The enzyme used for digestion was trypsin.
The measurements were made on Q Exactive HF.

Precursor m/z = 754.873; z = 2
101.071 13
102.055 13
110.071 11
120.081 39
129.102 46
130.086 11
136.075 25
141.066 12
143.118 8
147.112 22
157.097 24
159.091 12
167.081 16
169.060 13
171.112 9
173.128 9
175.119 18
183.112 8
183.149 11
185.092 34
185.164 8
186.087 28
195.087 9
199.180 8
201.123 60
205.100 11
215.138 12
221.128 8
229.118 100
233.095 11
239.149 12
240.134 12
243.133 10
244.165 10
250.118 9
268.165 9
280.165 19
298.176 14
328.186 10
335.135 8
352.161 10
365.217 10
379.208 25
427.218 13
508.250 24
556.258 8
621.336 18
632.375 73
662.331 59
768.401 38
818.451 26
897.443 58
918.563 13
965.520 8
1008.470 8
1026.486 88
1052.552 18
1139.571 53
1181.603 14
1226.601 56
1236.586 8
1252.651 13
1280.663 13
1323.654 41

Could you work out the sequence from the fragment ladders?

Since the precursor at m/z 754.873 has charge 2+, its neutral mass is 1507.731 Da.

The y ions, taken from the C-terminus, build up from water plus a proton (19.018):
y1 175.119: +156.101 = R
y3 379.208: +204.089 = a gap consistent with F + G
y4 508.250: +129.042 = E
y5 621.336: +113.086 = L/I
y6 768.401: +147.065 = F
y7 897.443: +129.042 = E
y8 1026.486: +129.043 = E
y9 1139.571: +113.085 = L/I
y10 1226.601: +87.030 = S
y11 1323.654: +97.053 = P
From the final y ion to the full peptide (MH+): 185.08 = a gap consistent with A + N, or G + Q

These singly charged ions give only part of the sequence: (185.08 Da)PSLEEFLE(204.089 Da)R. Leu and Ile weigh the same, so both are written L.

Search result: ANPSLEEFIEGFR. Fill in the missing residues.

The gap of 185.08 is AN, calculated 185.080.
The gap of 204.089 is GF, calculated 204.090.
Calculated mass 1507.731 Da; observed 1507.731 Da.

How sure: 99%
Peak identities:
102.055 immonium E
120.081 immonium F
157.097 internal PS-28
167.081 internal PS-18
169.060 b2-17
173.128 internal SL-28
175.119 y1
183.112 internal SL-18
185.092 internal PS
186.087 b2
201.123 internal SL
215.138 internal LE-28
243.133 internal LE
280.165 internal PSL-18
298.176 internal PSL
352.161 b4-18
379.208 y3
427.218 internal PSLE
508.250 y4
556.258 internal PSLEE
621.336 y5
662.331 y11^2
768.401 y6
897.443 y7
1008.470 y8-18
1026.486 y8
1139.571 y9
1226.601 y10
1323.654 y11